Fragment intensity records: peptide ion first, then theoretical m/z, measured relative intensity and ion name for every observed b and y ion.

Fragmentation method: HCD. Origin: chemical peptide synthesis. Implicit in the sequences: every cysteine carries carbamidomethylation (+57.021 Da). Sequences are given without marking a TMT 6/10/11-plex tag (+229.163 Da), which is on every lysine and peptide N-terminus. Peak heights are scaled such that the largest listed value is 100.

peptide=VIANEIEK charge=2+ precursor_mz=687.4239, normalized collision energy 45
- "376.276","100.0" y1
- "442.323","88.0" b2
- "505.318","43.0" y2
- "513.360","45.0" b3
- "618.402","22.0" y3
- "627.403","41.0" b4
- "747.445","11.0" y4
- "756.445","50.0" b5
- "861.488","15.0" y5
- "869.529","7.0" b6
- "932.525","17.0" y6
- "998.572","9.0" b7

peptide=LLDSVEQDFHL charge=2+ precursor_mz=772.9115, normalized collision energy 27
- "269.161","52.0" y2
- "343.254","6.0" b1
- "416.229","28.0" y3
- "456.338","4.0" b2
- "531.256","5.0" y4
- "571.365","19.0" b3
- "658.397","2.0" b4
- "659.315","7.0" y5
- "707.364","100.0" b10++
- "757.466","12.0" b5
- "788.357","4.0" y6
- "886.508","12.0" b6
- "974.458","9.0" y8
- "1014.567","5.0" b7
- "1089.485","2.0" y9
- "1129.594","36.0" b8
- "1202.569","3.0" y10
- "1276.662","40.0" b9

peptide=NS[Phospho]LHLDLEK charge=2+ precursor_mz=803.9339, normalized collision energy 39
- "344.213","100.0" b1
- "376.276","89.0" y1
- "492.290","5.0" y6++
- "505.318","33.0" y2
- "511.211","5.0" b2
- "618.402","93.0" y3
- "733.429","55.0" y4
- "761.354","4.0" b4
- "846.513","42.0" y5
- "983.572","31.0" y6
- "989.465","2.0" b6
- "1096.656","9.0" y7

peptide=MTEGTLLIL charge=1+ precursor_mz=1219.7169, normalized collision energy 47
- "361.211","100.0" b1
- "462.258","43.0" b2
- "591.301","51.0" b3
- "648.322","58.0" b4
- "749.370","21.0" b5
- "862.454","2.0" b6

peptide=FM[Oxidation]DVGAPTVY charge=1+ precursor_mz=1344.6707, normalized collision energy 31
- "281.150","4.3" y2
- "377.239","28.3" b1
- "479.250","19.6" y4
- "524.274","10.9" b2
- "639.301","91.3" b3
- "738.369","39.1" b4
- "795.391","67.4" b5
- "866.428","100.0" b6
- "963.481","4.3" b7
- "1064.528","17.4" b8
- "1163.597","13.0" b9

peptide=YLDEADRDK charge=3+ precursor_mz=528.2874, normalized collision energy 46
- "324.206","30.0" y3++
- "376.276","59.0" y1
- "381.719","2.0" y4++
- "393.234","57.0" b1
- "417.238","13.0" y5++
- "481.759","21.0" y6++
- "491.303","42.0" y2
- "506.318","28.0" b2
- "539.272","3.0" y7++
- "546.780","2.0" b7++
- "595.814","5.0" y8++
- "604.293","4.0" b8++
- "621.345","100.0" b3
- "647.404","2.0" y3
- "750.387","29.0" b4
- "821.424","5.0" b5
- "936.451","10.0" b6
- "962.510","2.0" y6
- "1077.537","2.0" y7
- "1190.621","2.0" y8

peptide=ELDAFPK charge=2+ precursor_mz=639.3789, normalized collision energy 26
- "359.213","21.0" b1
- "376.276","2.0" y1
- "472.297","16.0" b2
- "473.328","58.0" y2
- "587.324","100.0" b3
- "620.397","16.0" y3
- "658.361","19.0" b4
- "691.434","84.0" y4
- "805.429","46.0" b5
- "806.461","18.0" y5
- "919.545","19.0" y6

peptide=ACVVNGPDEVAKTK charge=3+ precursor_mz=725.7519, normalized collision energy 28
- "301.207","20.0" b1
- "376.276","17.0" y1
- "417.794","11.0" y3++
- "453.313","22.0" y4++
- "461.238","13.0" b2
- "477.323","20.0" y2
- "502.847","29.0" y5++
- "560.306","24.0" b3
- "567.368","100.0" y6++
- "659.375","28.0" b4
- "673.408","17.0" y8++
- "701.919","31.0" y9++
- "758.940","31.0" y10++
- "773.418","18.0" b5
- "808.475","19.0" y11++
- "830.439","11.0" b6
- "834.581","7.0" y3
- "849.966","16.0" b12++
- "900.490","6.0" b13++
- "905.618","15.0" y4
- "1042.519","17.0" b8
- "1171.562","6.0" b9

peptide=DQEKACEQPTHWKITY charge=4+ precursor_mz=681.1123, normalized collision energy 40
- "182.081","8.0" y1
- "283.129","6.0" y2
- "345.197","40.0" b1
- "473.256","16.0" b2
- "480.282","64.0" b4++
- "515.800","70.0" b5++
- "538.808","11.0" y6++
- "594.966","6.0" b11+++
- "595.816","51.0" b6++
- "602.298","14.0" b3
- "637.858","3.0" y8++
- "656.993","3.0" b12+++
- "660.337","87.0" b7++
- "724.366","100.0" b8++
- "753.471","32.0" y4
- "772.893","7.0" b9++
- "823.416","22.0" b10++
- "846.424","2.0" y11++
- "891.946","2.0" b11++
- "939.550","26.0" y5
- "959.556","1.0" b4
- "1076.609","5.0" y6
- "1177.657","2.0" y7
- "1274.709","3.0" y8
- "1319.667","3.0" b7
- "1447.725","2.0" b8

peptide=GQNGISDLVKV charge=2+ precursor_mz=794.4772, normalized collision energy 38
- "287.192","24.0" b1
- "415.250","30.0" b2
- "475.344","68.0" y2
- "529.293","30.0" b3
- "574.413","26.0" y3
- "586.315","39.0" b4
- "687.497","61.0" y4
- "699.399","35.0" b5
- "735.938","55.0" b10++
- "802.524","12.0" y5
- "889.556","31.0" y6
- "901.458","100.0" b7
- "1002.640","7.0" y7
- "1014.542","33.0" b8
- "1059.661","12.0" y8
- "1113.610","33.0" b9
- "1173.704","9.0" y9
- "1301.763","2.0" y10

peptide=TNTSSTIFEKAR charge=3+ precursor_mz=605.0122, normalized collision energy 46
- "175.119","100.0" y1
- "246.156","11.0" y2
- "302.211","11.0" y3++
- "331.218","26.0" b1
- "445.261","39.0" b2
- "546.308","38.0" b3
- "603.414","10.0" y3
- "633.341","34.0" b4
- "634.364","20.0" y9++
- "720.373","42.0" b5
- "732.457","7.0" y4
- "741.909","7.0" y11++
- "821.420","39.0" b6
- "879.525","34.0" y5
- "934.504","9.0" b7
- "992.609","9.0" y6
- "1081.573","7.0" b8
- "1093.657","9.0" y7
- "1180.689","15.0" y8
- "1210.615","5.0" b9
- "1267.721","14.0" y9

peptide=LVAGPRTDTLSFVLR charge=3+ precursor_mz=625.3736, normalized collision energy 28
- "175.119","55.0" y1
- "288.203","4.0" y2
- "343.254","17.0" b1
- "387.271","3.0" y3
- "412.271","15.0" b6++
- "442.323","16.0" b2
- "462.795","5.0" b7++
- "513.360","16.0" b3
- "520.309","100.0" b8++
- "534.340","8.0" y4
- "570.381","22.0" b4
- "570.832","7.0" b9++
- "621.372","27.0" y5
- "627.374","9.0" b10++
- "652.870","3.0" y11++
- "670.890","31.0" b11++
- "681.380","5.0" y12++
- "716.899","12.0" y13++
- "734.456","13.0" y6
- "744.425","61.0" b12++
- "766.433","25.0" y14++
- "793.959","70.0" b13++
- "835.504","58.0" y7
- "850.501","36.0" b14++
- "950.531","14.0" y8
- "1051.578","20.0" y9